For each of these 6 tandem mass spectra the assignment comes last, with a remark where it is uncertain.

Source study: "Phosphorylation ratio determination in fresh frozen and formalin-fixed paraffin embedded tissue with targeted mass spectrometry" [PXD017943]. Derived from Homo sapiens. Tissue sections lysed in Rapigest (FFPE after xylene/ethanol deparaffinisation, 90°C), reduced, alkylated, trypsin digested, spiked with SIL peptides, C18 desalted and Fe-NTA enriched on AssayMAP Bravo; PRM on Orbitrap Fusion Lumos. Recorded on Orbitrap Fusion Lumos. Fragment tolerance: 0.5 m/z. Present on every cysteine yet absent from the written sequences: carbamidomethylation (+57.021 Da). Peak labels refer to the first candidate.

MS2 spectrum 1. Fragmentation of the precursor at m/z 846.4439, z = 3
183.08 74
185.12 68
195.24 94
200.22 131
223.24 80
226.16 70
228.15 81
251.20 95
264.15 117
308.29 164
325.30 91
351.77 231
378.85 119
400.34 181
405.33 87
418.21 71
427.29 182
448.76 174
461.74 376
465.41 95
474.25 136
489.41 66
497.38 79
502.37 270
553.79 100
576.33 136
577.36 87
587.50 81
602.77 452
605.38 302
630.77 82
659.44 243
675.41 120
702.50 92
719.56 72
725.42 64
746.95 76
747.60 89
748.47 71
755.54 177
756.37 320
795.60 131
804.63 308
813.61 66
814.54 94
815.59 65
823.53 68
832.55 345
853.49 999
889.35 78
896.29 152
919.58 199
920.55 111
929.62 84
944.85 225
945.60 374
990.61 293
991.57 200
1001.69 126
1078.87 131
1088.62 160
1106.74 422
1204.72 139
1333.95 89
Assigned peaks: {"y6": 659.44, "y7^2": 378.85, "y8": 853.49, "y8^2": 427.29, "y11": 1204.72, "y11^2": 602.77, "b2": 228.15, "b3": 325.30, "b7": 719.56, "b8": 832.55, "b9": 929.62, "b13": 1333.95, "y9-H3PO4^2": 461.74, "y14-H2O^2": 747.60, "b4-NH3": 405.33, "b7-NH3": 702.50, "b8-H2O": 814.54, "a2": 200.22, "y7 or y14^2": 756.37, "y16-H3PO4^2 or y15^2": 804.63}
Best match: NLPPLPSLPPPPLPSS[+79.9663]PPPSSVNR
Est. probability: 0.80
Runners-up: NLPPLPSLPPPPLPS[+79.9663]SPPPSSVNR - 0.15
These differ only in where the modification sits.

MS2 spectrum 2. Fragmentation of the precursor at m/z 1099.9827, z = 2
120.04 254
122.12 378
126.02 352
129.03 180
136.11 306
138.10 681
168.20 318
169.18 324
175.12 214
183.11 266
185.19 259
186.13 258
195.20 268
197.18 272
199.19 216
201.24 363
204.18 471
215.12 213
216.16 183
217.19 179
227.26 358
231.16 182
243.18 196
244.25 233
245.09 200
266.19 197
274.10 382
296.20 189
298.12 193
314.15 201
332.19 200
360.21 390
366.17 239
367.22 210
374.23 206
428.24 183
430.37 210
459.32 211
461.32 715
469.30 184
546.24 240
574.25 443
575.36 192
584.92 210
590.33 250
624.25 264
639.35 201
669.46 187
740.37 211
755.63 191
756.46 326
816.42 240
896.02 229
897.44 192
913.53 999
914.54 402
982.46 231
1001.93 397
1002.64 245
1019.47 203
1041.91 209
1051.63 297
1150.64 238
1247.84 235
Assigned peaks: {"y1": 175.12, "y3": 360.21, "y4": 459.32, "y5": 590.33, "y7": 816.42, "y8": 913.53, "b2": 185.19, "b3": 332.19, "b4": 461.32, "b5": 574.25, "y9-H3PO4": 982.46, "y11-H3PO4": 1150.64, "y12-H3PO4": 1247.84, "b3-H2O": 314.15, "b6-H2O": 669.46, "b7-H3PO4": 756.46, "a5": 546.24, "imm. F": 120.04, "b5 isotope": 575.36, "y8 isotope": 914.54}
Best match: SPFEIIS[+79.9663]PPAS[+79.9663]PPEMVGQR
Est. probability: 0.99

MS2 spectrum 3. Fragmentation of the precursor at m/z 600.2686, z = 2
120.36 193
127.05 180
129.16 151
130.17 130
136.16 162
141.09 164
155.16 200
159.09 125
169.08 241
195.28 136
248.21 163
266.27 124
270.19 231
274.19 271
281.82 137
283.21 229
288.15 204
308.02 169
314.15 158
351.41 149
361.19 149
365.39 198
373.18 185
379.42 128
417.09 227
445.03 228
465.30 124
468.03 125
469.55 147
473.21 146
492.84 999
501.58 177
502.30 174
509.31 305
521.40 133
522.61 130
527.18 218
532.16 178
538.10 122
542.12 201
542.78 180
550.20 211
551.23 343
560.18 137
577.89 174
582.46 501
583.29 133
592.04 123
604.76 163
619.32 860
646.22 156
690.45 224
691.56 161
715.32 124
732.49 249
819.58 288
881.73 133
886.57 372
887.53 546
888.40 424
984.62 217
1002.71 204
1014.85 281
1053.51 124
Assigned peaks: {"y2": 288.15, "y3": 417.09, "y4": 532.16, "y5": 619.32, "y6": 732.49, "y7": 819.58, "b4": 468.03, "y2-H2O": 270.19, "y6-NH3": 715.32, "b3-H3PO4": 283.21, "precursor-H3PO4^2": 551.23}
Best match: VNS[+79.9663]SLSDELR
Est. probability: 0.95

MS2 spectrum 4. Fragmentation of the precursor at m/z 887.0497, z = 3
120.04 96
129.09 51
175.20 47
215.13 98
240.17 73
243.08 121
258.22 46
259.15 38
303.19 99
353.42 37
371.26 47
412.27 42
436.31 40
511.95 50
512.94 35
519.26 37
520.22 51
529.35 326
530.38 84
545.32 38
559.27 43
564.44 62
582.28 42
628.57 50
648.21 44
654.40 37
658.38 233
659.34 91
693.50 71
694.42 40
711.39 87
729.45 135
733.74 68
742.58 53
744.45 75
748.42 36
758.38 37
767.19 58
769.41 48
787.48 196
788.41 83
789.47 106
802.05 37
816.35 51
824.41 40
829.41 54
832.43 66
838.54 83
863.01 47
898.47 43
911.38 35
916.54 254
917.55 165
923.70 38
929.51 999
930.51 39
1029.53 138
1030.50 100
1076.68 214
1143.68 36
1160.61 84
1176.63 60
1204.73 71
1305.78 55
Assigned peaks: {"y1": 175.20, "y2": 303.19, "y4": 529.35, "y6": 787.48, "y7": 916.54, "y8": 1029.53, "y9": 1176.63, "y10": 1305.78, "b2": 243.08, "b13^2": 742.58, "y6-H2O": 769.41, "y7-H2O": 898.47, "b8-H3PO4": 824.41, "b11-H3PO4^2": 564.44, "b13-H3PO4^2": 693.50, "b14-H3PO4^2": 767.19, "a2": 215.13, "y5 or b6": 658.38, "imm. F": 120.04, "y4 isotope": 530.38, "y6 isotope": 788.41, "y7 isotope": 917.55, "y8 isotope": 1030.50}
Best match: LESTARPS[+79.9663]ESSEEFLEEEPEQR
Est. probability: 0.40
Runners-up: LESTARPSES[+79.9663]SEEFLEEEPEQR - 0.20; LESTARPSESS[+79.9663]EEFLEEEPEQR - 0.20; LES[+79.9663]TARPSESSEEFLEEEPEQR - 0.15
These differ only in where the modification sits.

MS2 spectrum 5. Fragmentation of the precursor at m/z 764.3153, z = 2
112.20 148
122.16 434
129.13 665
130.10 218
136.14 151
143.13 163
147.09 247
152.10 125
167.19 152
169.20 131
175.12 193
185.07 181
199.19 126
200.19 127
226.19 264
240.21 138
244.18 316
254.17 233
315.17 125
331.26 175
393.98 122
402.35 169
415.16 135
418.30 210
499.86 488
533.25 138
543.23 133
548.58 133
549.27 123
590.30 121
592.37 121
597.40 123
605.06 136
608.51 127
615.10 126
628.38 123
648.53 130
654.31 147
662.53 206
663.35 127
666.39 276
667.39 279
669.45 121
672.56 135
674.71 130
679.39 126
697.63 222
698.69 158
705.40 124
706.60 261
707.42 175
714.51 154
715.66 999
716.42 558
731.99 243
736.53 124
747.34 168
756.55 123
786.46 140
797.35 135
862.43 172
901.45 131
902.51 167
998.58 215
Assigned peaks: {"y1": 147.09, "y3": 331.26, "y4": 418.30, "y5": 533.25, "y6": 662.53, "y8": 862.43, "b6": 666.39, "y1-H2O": 129.13, "b2-H3PO4": 167.19, "b3-H3PO4": 254.17, "precursor-H3PO4^2": 715.66}
Best match: S[+79.9663]PSADQSLEDSPSK
Est. probability: 0.50
Runners-up: SPS[+79.9663]ADQSLEDSPSK - 0.40; SPSADQS[+79.9663]LEDSPSK - 0.05
These differ only in where the modification sits.

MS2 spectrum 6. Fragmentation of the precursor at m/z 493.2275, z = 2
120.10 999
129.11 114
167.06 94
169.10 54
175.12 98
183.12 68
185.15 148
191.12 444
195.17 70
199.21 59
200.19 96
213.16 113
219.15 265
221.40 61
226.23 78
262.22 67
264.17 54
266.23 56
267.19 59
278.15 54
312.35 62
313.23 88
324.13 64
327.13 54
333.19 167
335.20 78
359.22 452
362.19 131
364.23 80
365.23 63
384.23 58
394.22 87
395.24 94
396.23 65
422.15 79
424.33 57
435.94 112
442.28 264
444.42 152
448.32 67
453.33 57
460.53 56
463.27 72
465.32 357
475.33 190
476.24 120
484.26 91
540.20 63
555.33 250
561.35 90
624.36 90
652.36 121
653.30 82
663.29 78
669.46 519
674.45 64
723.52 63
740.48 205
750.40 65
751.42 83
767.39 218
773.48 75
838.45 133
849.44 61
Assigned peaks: {"y1": 175.12, "y2": 262.22, "y3": 359.22, "y4": 540.20, "y5": 653.30, "y6": 767.39, "y6^2": 384.23, "y7": 838.45, "b2": 219.15, "b3": 333.19, "y4-H3PO4": 442.28, "y5-H3PO4": 555.33, "y6-H3PO4": 669.46, "y6-NH3": 750.40, "y6-H3PO4^2": 335.20, "y7-H3PO4": 740.48, "a2": 191.12, "precursor-H3PO4^2": 444.42, "precursor-H2O^2": 484.26}
Best match: FANLT[+79.9663]PSR
Est. probability: 0.98